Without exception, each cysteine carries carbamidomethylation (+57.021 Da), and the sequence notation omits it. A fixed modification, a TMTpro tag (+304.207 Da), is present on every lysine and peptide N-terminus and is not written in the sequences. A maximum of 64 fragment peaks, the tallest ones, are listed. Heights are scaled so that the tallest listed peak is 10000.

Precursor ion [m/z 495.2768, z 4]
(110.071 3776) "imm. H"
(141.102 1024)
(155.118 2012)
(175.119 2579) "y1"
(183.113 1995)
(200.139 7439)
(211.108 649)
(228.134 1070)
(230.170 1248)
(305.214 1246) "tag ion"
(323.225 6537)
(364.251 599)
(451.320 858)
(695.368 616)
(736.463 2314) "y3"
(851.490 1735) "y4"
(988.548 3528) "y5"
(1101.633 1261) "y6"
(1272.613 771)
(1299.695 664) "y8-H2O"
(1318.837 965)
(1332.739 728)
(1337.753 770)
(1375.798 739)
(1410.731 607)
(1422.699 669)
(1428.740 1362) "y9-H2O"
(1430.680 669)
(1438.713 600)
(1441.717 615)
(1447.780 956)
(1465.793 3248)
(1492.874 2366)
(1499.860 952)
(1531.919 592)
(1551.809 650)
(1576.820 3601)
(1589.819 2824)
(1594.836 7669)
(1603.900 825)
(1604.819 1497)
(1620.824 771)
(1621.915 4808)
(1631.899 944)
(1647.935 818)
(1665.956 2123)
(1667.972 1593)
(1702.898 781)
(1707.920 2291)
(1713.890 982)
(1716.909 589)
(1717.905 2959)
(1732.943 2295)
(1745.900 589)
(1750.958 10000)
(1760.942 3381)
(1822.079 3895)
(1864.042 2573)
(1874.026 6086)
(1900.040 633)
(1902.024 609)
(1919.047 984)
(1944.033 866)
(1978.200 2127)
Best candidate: NLEESLHDKER (90%)
Monoisotopic mass: 1977.0776 Da
Precursor error: +0.2 ppm
Intensity explained: 14%
Bonds covered: 5 of 10
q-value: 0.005
Protein match: PTPRF interacting protein alpha 2 (Ppfia2, A0A8I6AM56)
Protein's organism: Rattus norvegicus

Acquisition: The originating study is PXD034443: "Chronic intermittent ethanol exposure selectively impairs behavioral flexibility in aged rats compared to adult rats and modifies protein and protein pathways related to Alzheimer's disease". organism=Rattus norvegicus. Conditions of this sample: material: hippocampus; time: young adult (8 weeks old at start); tmt mix: ethanol gavage and water gavage rats; fraction: 19. Proteins were subjected to digestion with trypsin. The instrument in this experiment was Q Exactive HF.